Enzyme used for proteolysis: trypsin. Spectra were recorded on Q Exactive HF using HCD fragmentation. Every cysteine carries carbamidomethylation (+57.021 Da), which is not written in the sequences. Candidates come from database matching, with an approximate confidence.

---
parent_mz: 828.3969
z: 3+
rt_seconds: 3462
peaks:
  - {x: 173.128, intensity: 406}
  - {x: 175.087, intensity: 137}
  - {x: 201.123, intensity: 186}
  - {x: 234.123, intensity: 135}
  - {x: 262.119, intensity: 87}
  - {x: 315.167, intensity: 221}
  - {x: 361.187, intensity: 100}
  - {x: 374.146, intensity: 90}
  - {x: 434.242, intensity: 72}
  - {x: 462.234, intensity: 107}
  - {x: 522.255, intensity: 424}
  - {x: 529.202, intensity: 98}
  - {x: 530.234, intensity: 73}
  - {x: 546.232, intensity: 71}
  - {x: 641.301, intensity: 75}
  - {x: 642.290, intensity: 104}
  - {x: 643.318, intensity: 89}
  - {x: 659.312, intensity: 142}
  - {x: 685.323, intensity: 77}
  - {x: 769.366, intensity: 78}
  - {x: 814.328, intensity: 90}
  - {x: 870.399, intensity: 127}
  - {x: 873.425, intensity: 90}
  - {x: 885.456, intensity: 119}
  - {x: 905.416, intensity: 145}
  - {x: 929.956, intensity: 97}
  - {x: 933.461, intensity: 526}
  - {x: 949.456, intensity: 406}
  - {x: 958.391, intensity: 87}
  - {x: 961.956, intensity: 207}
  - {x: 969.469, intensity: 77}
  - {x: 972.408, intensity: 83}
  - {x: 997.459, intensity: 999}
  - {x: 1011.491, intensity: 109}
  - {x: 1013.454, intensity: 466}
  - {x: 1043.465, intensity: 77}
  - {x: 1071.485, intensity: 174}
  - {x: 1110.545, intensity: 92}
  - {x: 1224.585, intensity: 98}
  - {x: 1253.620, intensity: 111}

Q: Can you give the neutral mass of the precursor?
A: 2482.169 Da, from (m/z − 1.00728) × 3.

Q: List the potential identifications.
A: SLNFVLSANM[Oxidation]HGGAVVANYPYDK
Est. probability: 0.85
Not ruled out: SLNFVLSANMH[Oxidation]GGAVVANYPYDK - 0.05

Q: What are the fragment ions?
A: 173.128 = a2, 201.123 = b2, 315.167 = b3, 361.187 = int NFV, 434.242 = a4, 462.234 = b4, 522.255 = y4, 685.323 = y5, 769.366 = y14^2, 870.399 = y7, 905.416 = y17^2, 929.956 = y18-CH4SO^2, 961.956 = y18^2, 969.469 = y8, 1011.491 = y19^2, 1253.620 = y12

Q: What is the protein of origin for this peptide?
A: Carboxypeptidase N catalytic chain (Cpn1, Q9JJN5), residues 206 to 228.

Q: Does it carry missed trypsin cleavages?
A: Zero missed sites.

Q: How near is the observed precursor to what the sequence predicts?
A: Referenced to the computed m/z of 828.4056, the error is -10.6 ppm.

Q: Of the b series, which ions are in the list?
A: b2, b3 and b4.